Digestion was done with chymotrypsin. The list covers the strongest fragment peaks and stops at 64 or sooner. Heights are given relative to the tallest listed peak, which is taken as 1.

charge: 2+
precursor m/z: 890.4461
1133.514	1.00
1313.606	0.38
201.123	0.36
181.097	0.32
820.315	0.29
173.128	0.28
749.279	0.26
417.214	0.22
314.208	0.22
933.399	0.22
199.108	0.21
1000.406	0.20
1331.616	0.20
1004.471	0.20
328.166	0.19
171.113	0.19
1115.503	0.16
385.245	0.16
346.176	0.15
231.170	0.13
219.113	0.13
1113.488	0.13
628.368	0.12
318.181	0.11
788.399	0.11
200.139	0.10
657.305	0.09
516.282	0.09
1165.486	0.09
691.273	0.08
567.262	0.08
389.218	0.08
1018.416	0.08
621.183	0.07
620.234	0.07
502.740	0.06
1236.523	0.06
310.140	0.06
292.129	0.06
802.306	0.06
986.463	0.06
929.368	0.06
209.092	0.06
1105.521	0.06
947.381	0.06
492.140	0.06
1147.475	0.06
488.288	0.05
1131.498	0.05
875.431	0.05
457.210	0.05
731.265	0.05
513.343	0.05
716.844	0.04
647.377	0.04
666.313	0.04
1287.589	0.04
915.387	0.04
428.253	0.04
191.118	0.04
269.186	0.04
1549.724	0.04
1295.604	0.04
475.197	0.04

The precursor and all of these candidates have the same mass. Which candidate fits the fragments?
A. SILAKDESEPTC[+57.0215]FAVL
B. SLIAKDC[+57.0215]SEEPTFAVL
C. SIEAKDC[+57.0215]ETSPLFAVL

Choice B, SLIAKDC[+57.0215]SEEPTFAVL. b and y ion matches: 9 for A, 16 for B and 6 for C.

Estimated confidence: 99%
Annotated peaks: {"b10": 1133.514, "b12-18": 1313.606, "b2": 201.123, "internal-PT-18": 181.097, "a2": 173.128, "internal-PTFA": 417.214, "b3": 314.208, "internal-PT": 199.108, "b12": 1331.616, "b9": 1004.471, "internal-PTF-18": 328.166, "internal-AV": 171.113, "b10-18": 1115.503, "b4": 385.245, "internal-PTF": 346.176, "y2": 231.170, "internal-FA": 219.113, "b6": 628.368, "internal-FAV": 318.181, "b7": 788.399, "internal-AK": 200.139, "b12-18^2+": 657.305, "internal-PTFAV": 516.282, "b10^2+": 567.262, "b9^2+": 502.740, "b9-18": 986.463, "a10": 1105.521, "internal-DC[+57.0215]SE": 492.140, "b8": 875.431, "b5": 513.343, "y6": 647.377, "b12^2+": 666.313, "internal-IAKD": 428.253, "internal-FA-28": 191.118, "b14": 1549.724, "internal-AKDC[+57.0215]": 475.197}